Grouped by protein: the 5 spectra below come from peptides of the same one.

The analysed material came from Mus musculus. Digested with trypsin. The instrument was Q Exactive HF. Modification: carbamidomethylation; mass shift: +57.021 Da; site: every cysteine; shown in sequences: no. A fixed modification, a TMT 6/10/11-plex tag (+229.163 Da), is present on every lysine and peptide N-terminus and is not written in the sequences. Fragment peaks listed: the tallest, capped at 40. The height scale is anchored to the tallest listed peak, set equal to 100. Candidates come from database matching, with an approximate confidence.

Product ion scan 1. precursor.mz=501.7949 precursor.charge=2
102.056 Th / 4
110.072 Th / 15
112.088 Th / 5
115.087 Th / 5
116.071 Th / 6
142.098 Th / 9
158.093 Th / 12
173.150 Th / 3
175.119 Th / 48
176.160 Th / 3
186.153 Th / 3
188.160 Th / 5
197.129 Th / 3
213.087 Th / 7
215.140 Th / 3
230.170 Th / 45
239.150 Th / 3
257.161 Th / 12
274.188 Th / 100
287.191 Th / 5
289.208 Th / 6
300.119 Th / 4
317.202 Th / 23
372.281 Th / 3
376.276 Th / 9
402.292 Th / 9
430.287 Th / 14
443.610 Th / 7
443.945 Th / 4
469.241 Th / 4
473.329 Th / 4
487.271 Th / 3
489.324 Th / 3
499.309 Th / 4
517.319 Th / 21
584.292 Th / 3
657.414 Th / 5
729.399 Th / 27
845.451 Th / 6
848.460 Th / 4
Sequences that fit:
#1 SISPDVR (confidence 98%)
Assigned peaks: 175.119 = y1 | 274.188 = y2 | 317.202 = b1 | 430.287 = b2 | 517.319 = b3 | 729.399 = b5 | 158.093 = y1-NH3 | 257.161 = y2-NH3 | 469.241 = y4-NH3 | 499.309 = b3-H2O | 289.208 = a1 | 402.292 = a2 | 489.324 = a3 | 213.087 = int. PD | 300.119 = int. SPD | 112.088 = Imm-R-NH3 | 230.170 = tag ion

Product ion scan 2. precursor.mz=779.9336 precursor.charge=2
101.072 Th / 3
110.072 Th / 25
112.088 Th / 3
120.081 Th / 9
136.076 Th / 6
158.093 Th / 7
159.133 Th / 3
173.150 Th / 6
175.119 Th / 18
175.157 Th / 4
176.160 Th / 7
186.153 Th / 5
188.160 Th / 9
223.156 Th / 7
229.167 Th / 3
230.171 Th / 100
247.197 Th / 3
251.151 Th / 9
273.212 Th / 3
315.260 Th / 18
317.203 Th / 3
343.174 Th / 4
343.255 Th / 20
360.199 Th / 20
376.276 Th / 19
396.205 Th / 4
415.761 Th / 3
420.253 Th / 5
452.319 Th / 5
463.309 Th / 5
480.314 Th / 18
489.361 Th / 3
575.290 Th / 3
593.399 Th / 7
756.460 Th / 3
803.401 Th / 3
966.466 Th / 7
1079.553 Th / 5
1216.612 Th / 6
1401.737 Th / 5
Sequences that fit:
#1 IHLYTLNDNAR (confidence 99%)
Assigned peaks: 175.119 = y1 | 360.199 = y3 | 803.401 = y7 | 966.466 = y8 | 1079.553 = y9 | 1216.612 = y10 | 343.255 = b1 | 480.314 = b2 | 593.399 = b3 | 756.460 = b4 | 158.093 = y1-NH3 | 343.174 = y3-NH3 | 420.253 = b5-H2O²⁺ | 315.260 = a1 | 452.319 = a2 | 223.156 = int. HL-CO | 251.151 = int. HL | 110.072 = Imm-H | 112.088 = Imm-R-NH3 | 136.076 = Imm-Y | 230.171 = tag ion

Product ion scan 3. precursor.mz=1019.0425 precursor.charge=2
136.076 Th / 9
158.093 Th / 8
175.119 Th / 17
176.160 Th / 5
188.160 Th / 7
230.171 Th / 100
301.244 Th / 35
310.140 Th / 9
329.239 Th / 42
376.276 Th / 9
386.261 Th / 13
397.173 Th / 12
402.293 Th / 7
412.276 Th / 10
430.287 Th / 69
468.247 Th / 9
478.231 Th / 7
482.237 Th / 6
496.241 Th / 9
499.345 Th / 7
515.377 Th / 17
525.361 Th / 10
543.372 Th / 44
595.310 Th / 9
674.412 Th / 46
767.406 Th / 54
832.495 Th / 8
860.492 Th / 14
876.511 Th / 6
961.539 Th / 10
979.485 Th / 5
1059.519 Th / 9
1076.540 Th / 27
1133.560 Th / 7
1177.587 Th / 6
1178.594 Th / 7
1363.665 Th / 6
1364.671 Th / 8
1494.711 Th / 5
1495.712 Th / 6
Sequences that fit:
#1 VTIMWTPPDSVVSGYR (confidence 99%)
Assigned peaks: 175.119 = y1 | 482.237 = y4 | 767.406 = y7 | 979.485 = y9 | 1076.540 = y10 | 1177.587 = y11 | 1363.665 = y12 | 1494.711 = y13 | 329.239 = b1 | 430.287 = b2 | 543.372 = b3 | 674.412 = b4 | 860.492 = b5 | 961.539 = b6 | 158.093 = y1-NH3 | 1059.519 = y10-NH3 | 412.276 = b2-H2O | 525.361 = b3-H2O | 301.244 = a1 | 402.293 = a2 | 515.377 = a3 | 832.495 = a5 | 310.140 = int. PPD | 397.173 = int. PPDS | 496.241 = int. PPDSV | 595.310 = int. PPDSVV | 136.076 = Imm-Y | 230.171 = tag ion | 1178.594 = y11 iso1 | 1364.671 = y12 iso1 | 1495.712 = y13 iso1

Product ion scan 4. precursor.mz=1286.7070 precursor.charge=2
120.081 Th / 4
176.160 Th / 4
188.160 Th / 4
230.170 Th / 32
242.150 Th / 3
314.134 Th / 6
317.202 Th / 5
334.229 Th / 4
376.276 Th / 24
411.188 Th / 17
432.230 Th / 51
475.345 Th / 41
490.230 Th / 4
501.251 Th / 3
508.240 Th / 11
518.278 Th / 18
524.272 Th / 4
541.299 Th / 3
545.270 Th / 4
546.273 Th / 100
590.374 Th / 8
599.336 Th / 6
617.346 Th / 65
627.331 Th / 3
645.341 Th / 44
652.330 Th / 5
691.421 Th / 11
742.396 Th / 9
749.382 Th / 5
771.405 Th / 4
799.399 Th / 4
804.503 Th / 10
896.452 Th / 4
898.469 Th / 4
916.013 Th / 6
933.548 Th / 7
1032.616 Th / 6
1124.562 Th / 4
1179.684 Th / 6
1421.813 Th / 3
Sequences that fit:
#1 SDNVPPPTDLQFVELTDVK (confidence 99%)
Assigned peaks: 376.276 = y1 | 475.345 = y2 | 590.374 = y3 | 691.421 = y4 | 804.503 = y5 | 933.548 = y6 | 1032.616 = y7 | 1179.684 = y8 | 916.013 = y14²⁺ | 317.202 = b1 | 432.230 = b2 | 546.273 = b3 | 645.341 = b4 | 742.396 = b5 | 627.331 = b4-H2O | 518.278 = a3 | 617.346 = a4 | 242.150 = int. LQ | 314.134 = int. PTD | 411.188 = int. PPTD | 508.240 = int. PPPTD | 524.272 = int. PPTDL | 652.330 = int. PPTDLQ | 120.081 = Imm-F | 230.170 = tag ion

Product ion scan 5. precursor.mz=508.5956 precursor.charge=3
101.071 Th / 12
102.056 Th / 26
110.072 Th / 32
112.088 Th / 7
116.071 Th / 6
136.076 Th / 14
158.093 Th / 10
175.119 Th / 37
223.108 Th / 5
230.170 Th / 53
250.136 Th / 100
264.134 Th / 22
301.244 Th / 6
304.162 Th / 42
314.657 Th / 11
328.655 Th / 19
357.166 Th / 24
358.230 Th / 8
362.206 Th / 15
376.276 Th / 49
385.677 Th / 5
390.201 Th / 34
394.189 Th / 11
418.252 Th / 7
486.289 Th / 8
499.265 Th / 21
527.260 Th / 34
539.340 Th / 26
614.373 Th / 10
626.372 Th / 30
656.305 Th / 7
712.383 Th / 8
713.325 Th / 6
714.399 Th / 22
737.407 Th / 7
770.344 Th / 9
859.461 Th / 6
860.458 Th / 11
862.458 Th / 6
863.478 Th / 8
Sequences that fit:
#1 CHEGGQSYK (confidence 99%)
Assigned peaks: 376.276 = y1 | 539.340 = y2 | 626.372 = y3 | 499.265 = y7²⁺ | 390.201 = b1 | 527.260 = b2 | 264.134 = b2²⁺ | 656.305 = b3 | 328.655 = b3²⁺ | 713.325 = b4 | 357.166 = b4²⁺ | 770.344 = b5 | 385.677 = b5²⁺ | 737.407 = y4-NH3 | 362.206 = a1 | 101.071 = Imm-Q | 102.056 = Imm-E | 110.072 = Imm-H | 136.076 = Imm-Y | 230.170 = tag ion

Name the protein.
Fibronectin (Fn1, P11276).